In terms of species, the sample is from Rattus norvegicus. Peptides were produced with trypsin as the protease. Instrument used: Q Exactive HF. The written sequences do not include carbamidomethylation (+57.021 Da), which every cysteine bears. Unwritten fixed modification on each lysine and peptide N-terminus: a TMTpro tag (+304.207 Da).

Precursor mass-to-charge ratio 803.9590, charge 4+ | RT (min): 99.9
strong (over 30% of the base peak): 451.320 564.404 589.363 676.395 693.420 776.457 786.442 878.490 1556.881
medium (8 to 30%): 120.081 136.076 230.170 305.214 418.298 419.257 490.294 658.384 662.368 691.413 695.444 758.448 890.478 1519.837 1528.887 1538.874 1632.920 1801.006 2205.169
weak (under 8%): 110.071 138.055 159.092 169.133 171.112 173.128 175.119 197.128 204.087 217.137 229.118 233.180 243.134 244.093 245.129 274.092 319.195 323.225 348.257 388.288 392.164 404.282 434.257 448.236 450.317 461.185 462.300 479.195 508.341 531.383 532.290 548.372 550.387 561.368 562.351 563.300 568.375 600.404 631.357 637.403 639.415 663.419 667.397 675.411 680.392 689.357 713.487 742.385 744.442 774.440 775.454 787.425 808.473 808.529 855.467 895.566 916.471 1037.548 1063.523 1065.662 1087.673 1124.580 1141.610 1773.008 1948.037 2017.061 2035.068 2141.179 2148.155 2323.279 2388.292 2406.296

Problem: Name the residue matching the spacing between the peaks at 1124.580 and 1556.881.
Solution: The residue matching the gap of 432.301 is lysine (K) with a TMTpro tag, residue mass 432.302.

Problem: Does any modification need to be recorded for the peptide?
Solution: Yes. Modification list: oxidation on M11.

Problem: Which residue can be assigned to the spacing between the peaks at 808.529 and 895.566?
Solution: With a residue mass of 87.032, serine (S) matches the gap of 87.037.

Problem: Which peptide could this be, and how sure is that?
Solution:
1) EEVIDFSKPFM[Oxidation]SLGISIMIK | confident

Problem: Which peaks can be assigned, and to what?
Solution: 120.081 is F immonium, 305.214 is cleaved tag, 392.164 is internal PFM[Oxidation], 434.257 is b1, 451.320 is y1, 479.195 is internal PFM[Oxidation]S, 563.300 is b2, 564.404 is y2, 662.368 is b3, 695.444 is y3, 775.454 is b4, 808.529 is y4, 890.478 is b5, 895.566 is y5, 1037.548 is b6, 1065.662 is y7, 1124.580 is b7, 1528.887 is a8, 1538.874 is b8-H2O, 1556.881 is b8, 1773.008 is a10, 1801.006 is b10, 1948.037 is b11, 2017.061 is b12-H2O, 2035.068 is b12, 2141.179 is b14-CH4SO, 2148.155 is b13, 2205.169 is b14

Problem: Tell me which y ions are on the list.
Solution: y1, y2, y3, y4, y5 and y7.

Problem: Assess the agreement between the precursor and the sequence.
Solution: Theory gives m/z 803.9587; the error is then +0.3 ppm.

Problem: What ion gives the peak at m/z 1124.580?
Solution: The peak at m/z 1124.580 belongs to b7, i.e. the first 7 residues (EEVIDFS), charge 1+.

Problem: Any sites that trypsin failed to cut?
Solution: None.